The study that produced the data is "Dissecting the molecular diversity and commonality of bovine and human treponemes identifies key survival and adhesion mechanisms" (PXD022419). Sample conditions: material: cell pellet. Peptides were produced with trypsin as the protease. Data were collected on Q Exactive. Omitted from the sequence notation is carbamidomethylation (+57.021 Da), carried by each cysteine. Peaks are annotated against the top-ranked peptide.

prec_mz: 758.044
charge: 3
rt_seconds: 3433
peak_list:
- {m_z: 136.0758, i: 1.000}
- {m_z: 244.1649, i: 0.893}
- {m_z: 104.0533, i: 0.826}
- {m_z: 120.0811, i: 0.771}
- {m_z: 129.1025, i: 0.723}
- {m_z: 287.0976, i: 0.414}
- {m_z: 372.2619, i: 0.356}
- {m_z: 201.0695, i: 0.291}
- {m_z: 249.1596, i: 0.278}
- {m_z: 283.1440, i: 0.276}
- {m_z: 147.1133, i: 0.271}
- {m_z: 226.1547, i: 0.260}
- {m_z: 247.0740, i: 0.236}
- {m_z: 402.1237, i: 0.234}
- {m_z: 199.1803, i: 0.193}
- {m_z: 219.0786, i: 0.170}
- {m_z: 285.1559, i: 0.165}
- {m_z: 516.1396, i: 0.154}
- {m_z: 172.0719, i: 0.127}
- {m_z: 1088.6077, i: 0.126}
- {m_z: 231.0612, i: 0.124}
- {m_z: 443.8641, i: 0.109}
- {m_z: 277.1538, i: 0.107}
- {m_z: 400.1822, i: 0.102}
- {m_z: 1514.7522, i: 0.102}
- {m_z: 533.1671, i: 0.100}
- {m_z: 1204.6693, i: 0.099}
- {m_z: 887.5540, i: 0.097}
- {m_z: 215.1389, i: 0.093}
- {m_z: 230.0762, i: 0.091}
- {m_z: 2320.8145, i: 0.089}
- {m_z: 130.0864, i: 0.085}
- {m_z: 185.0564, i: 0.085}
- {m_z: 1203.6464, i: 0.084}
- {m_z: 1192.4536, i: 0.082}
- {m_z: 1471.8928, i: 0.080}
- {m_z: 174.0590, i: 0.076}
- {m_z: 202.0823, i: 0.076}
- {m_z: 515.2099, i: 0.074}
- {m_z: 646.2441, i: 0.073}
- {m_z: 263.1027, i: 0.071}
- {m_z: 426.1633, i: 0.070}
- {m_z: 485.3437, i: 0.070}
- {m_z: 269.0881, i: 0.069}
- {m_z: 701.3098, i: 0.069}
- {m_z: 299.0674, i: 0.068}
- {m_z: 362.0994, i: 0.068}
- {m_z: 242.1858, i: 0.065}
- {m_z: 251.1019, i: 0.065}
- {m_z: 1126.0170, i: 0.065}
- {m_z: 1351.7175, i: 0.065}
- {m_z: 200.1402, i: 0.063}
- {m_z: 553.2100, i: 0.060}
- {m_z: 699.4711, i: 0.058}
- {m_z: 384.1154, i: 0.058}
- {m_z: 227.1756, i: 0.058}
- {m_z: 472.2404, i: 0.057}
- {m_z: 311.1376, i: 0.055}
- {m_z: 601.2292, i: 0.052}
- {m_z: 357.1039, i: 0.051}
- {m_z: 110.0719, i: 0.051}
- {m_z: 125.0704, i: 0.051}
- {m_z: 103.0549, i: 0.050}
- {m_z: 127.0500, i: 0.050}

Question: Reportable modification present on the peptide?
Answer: No, none.

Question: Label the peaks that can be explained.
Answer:
  147.1133 y1 +K
  244.1649 y2 +P
  372.2619 y3 +K
  485.3437 y4 +I
  699.4711 y6 +TL
  887.5540 y8 +ST
  1203.6464 y11 +DNS
  247.0740 b2 +MD
  362.0994 b3 +D
  533.1671 b5 +GN
  646.2441 b6 +I
  129.1025 y1-H2O
  130.0864 y1-NH3
  226.1547 y2-H2O
  516.1396 b5-NH3
  219.0786 a2
  172.0719 GN internal
  199.1803 II-CO internal
  202.0823 NS internal
  215.1389 TL internal
  227.1756 II internal
  230.0762 DN internal
  231.0612 DD internal
  242.1858 IK internal
  249.1596 IY-CO internal
  263.1027 FD internal
  277.1538 IY internal
  283.1440 YF-CO internal
  285.1559 GNI internal
  287.0976 DGN internal
  311.1376 YF internal
  400.1822 DGNI internal
  402.1237 DDGN internal
  426.1633 YFD internal
  104.0533 immonium M
  120.0811 immonium F
  136.0758 immonium Y

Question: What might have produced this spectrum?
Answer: MDDGNIIYFDNSSTTLIKPK (confidence 0.99)

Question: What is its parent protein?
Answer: Putative cysteine desulfurase family protein (TPHV1_150046, A0A0B7GRC4, Treponema phagedenis), residues 1 to 20.

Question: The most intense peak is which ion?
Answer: You are looking at immonium Y at m/z 136.0758, which corresponds to the immonium ion of tyrosine.